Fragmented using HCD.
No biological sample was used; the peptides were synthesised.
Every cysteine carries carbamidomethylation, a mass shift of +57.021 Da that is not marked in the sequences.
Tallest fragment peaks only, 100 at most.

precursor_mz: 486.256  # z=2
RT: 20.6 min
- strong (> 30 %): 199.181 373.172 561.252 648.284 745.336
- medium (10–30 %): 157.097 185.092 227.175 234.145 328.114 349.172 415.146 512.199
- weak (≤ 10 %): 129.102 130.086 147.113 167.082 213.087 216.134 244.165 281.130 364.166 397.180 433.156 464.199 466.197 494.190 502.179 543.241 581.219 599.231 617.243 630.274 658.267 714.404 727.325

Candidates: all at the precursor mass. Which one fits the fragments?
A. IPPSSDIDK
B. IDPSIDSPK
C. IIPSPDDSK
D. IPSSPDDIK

Option C, IIPSPDDSK. The counts of b and y ions that match are 1 for A, 2 for B, 10 for C and 1 for D.

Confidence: 0.99
Annotation:
y1	147.113
y2	234.145
y3	349.172
y4	464.199
y5	561.252
y5 2+	281.130
y6	648.284
y7	745.336
y7 2+	373.172
b2	227.175
y1-H2O	129.102
y1-NH3	130.086
y2-H2O	216.134
y5-H2O	543.241
y6-H2O	630.274
y7-H2O	727.325
y7-H2O 2+	364.166
a2	199.181
int PS-CO	157.097
int PS-H2O	167.082
int PS	185.092
int PD	213.087
int PDD	328.114
int SPDD	415.146
int PSPDD	512.199
int PSPDDS	599.231